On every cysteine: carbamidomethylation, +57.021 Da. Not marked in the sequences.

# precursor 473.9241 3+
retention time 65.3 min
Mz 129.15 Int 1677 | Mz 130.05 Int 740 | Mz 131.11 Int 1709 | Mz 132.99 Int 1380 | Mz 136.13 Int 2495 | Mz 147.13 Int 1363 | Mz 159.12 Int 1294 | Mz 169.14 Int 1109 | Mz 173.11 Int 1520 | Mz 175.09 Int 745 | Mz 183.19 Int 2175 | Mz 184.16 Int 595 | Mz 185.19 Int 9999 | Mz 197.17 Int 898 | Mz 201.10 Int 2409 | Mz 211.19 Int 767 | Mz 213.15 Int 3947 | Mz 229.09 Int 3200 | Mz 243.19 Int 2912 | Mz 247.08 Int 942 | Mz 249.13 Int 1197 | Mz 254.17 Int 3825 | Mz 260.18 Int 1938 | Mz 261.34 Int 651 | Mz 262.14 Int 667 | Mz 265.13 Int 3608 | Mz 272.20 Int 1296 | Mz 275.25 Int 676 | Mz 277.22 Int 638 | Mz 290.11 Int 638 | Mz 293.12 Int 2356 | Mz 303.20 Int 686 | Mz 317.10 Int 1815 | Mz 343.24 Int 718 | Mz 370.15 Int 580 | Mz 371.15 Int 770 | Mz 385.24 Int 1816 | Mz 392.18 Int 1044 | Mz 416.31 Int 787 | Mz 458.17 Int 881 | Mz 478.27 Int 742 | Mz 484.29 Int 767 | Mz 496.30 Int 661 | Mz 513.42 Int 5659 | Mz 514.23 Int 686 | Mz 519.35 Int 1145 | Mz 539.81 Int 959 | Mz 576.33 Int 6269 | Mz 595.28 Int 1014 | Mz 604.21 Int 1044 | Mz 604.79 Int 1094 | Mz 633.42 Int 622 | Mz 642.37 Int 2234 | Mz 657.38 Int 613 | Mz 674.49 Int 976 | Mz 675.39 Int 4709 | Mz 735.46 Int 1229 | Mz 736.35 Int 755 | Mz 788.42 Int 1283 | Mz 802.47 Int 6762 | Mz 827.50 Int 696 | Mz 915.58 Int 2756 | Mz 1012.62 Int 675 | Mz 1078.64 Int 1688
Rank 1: IVEYLCEPLRK
P(correct): 0.99
Monoisotopic mass: 1418.7592 Da
Error: -6.1 ppm
Intensity explained: 39%
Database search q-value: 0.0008
Taxon: Prymnesium parvum
Measured neutral mass: 1418.750 Da
Order not fixed by the main ion series: I1-V2
Peak identities: 129.15 (y1-H2O); 136.13 (imm. Y); 147.13 (y1); 185.19 (a2); 213.15 (b2); 303.20 (y2); 416.31 (y3); 458.17 (y7++); 496.30 (y4-NH3); 513.42 (y4); 514.23 (y4 iso1); 539.81 (y8++); 604.79 (y9++); 642.37 (y5); 802.47 (y6); 915.58 (y7); 1078.64 (y8)

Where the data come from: Sample origin: Prymnesium parvum. Enzymatic digestion was performed using trypsin. MS2 spectra: HCD, acquired on Orbitrap Fusion. Expect fragment mass errors of up to 0.5 m/z.